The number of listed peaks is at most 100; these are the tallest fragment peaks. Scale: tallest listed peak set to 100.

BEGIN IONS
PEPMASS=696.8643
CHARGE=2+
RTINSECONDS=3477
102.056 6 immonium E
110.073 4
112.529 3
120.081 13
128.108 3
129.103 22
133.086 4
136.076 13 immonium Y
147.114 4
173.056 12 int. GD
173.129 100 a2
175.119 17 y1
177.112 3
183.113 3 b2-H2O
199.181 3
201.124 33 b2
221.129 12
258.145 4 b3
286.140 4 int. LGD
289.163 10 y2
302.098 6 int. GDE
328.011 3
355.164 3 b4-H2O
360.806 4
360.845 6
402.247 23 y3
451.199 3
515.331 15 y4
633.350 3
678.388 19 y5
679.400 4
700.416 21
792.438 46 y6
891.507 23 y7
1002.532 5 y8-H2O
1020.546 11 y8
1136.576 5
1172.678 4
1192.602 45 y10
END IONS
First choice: SLGDEVNYILNR
Posterior probability: 99%
Modified residues: none
Formula: C60H97N17O21
Theoretical neutral mass: 1391.7045 Da
Error: +6.9 ppm
Explained intensity: 76%
Bond coverage: 10 of 11
Source protein: Actin-binding protein F (abpF, Q54ET6)
Location: 1040-1051
Neutral mass: 1391.714 Da

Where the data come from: organism=Dictyostelium discoideum. Enzyme: trypsin. Spectra were acquired by HCD fragmentation; the instrument was Q Exactive.